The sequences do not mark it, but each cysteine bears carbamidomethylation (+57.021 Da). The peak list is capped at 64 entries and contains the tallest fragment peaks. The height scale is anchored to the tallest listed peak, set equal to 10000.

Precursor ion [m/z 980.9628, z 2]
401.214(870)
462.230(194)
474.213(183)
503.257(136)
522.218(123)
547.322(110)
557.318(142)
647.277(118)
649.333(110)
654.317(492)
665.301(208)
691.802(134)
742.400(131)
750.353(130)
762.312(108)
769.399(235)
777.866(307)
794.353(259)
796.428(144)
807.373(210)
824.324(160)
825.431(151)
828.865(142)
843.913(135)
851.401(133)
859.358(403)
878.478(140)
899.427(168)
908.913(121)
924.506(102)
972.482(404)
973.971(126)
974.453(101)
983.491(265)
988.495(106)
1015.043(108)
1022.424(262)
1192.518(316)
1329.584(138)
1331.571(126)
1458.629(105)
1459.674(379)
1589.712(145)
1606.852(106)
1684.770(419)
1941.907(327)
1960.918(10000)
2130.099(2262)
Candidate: YIANLGHGLYPDMDPER - 99%
Chemical formula: C87H129N23O27S
Calculated mass: 1959.9149 Da
Backbone bonds with an ion: 11 of 16
Order not fixed by the main ion series: L5-G6, G8-L9, M13-D14, P15-R17
Labelled peaks:
mz,ion
401.214,y3
462.230,b4
557.318,b5-H2O
647.277,y5
665.301,y11²⁺
750.353,y13²⁺
762.312,y6
769.399,b7
807.373,y14²⁺
859.358,y7
899.427,y16²⁺
1022.424,y8
1192.518,y10
1329.584,y11
1684.770,y15
1960.918,parent

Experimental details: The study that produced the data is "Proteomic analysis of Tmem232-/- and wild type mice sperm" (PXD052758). Biological source: Mus musculus. The sample: material: sperm from caudal epididymis; time: 8 weeks old; multiplexed genotypes: Tmem232 knockout and wild type. Enzyme: trypsin. The spectra were recorded on timsTOF Pro. Fragment peaks have been charge-reduced to 1+ wherever their charge could be determined.